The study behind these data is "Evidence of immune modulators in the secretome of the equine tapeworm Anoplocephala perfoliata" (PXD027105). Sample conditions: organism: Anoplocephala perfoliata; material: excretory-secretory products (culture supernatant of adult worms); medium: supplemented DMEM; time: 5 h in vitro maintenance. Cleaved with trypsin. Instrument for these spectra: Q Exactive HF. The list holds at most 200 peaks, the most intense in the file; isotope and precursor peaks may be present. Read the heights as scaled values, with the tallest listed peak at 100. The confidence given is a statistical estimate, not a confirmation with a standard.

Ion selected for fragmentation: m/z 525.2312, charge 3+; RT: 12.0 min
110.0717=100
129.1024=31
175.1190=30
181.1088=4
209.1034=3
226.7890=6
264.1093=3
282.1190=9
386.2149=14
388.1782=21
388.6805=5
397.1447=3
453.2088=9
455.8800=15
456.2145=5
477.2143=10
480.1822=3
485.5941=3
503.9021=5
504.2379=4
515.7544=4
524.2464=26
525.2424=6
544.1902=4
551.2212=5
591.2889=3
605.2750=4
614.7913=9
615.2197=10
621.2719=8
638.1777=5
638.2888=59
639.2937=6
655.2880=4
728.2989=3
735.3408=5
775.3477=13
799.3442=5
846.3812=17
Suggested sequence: SGHDM[+15.9949]ALAHNAYDR (very strong)
Theoretical neutral mass: 1572.6739 Da
Error: -1.4 ppm
Matched intensity: 70%
Backbone bonds with an ion: 10 of 13
Order taken from the database: S1-G2, N10-A11, Y12-D13
Fragment annotation:
imm(H)	110.07
y(1)	175.12
internal AH-CO	181.11
internal AH	209.10
b(3)-H2O	264.11
b(3)	282.12
y(6)++	388.18
y(6)++ iso1	388.68
b(4)	397.14
y(3)	453.21
y(12)+++	477.21
b(5)-CH4SO	480.18
prec-CH4SO+++	503.90
prec-CH4SO+++ iso1	504.24
y(9)++	515.75
b(6)-CH4SO	551.22
b(6)	615.22
y(5)	638.29
y(5) iso1	639.29
b(7)	728.30
b(8)-CH4SO	735.34
y(6)	775.35
b(8)	799.34
y(7)	846.38